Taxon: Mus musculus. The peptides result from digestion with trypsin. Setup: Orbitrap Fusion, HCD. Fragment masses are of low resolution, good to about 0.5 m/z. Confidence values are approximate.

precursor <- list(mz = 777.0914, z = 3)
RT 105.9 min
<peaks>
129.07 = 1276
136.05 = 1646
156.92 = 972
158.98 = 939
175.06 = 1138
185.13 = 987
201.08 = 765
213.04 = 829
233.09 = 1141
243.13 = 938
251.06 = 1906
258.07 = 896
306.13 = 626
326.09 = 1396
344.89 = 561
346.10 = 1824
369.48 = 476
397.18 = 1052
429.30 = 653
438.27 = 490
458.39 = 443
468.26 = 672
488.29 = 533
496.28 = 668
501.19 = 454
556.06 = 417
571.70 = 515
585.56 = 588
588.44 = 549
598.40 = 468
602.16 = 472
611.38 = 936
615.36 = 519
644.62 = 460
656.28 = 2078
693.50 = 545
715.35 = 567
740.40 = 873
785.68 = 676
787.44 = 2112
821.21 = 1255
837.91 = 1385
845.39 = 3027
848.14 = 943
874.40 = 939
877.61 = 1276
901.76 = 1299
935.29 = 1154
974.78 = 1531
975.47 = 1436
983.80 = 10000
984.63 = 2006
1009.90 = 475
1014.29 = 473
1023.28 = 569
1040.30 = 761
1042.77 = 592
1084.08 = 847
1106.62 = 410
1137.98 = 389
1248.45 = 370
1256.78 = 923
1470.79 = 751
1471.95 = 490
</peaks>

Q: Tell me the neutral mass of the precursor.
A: Take the m/z, subtract 1.00728, multiply what remains by 3, and you get 2328.252 Da.

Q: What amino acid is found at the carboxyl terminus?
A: Lysine, symbol K.

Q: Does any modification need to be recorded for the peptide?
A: None.

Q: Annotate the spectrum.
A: {"488.29": "y4", "787.44": "y7 +GLE", "1256.78": "y11", "1470.79": "y13 +DV", "785.68": "y14 2+ +V", "821.21": "y15 2+ +A", "877.61": "y16 2+ +L", "585.56": "y16 3+", "935.29": "y17 2+ +D", "983.80": "y18 2+ +P", "656.28": "y18 3+", "1040.30": "y19 2+ +I", "1084.08": "y20 2+ +S", "251.06": "b2 +YS", "715.35": "b13 2+", "129.07": "y1-H2O", "243.13": "y2-H2O", "233.09": "b2-H2O", "346.10": "b3-H2O", "848.14": "b16-H2O 2+", "136.05": "immonium Y", "1471.95": "y13 isotope"}

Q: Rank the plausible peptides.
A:
  YSIPDLAVDVEQVIGLEKVNK [0.99]

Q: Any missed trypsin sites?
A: No cut occurred after K18, so the count is 1.

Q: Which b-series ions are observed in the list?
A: b2 and b13.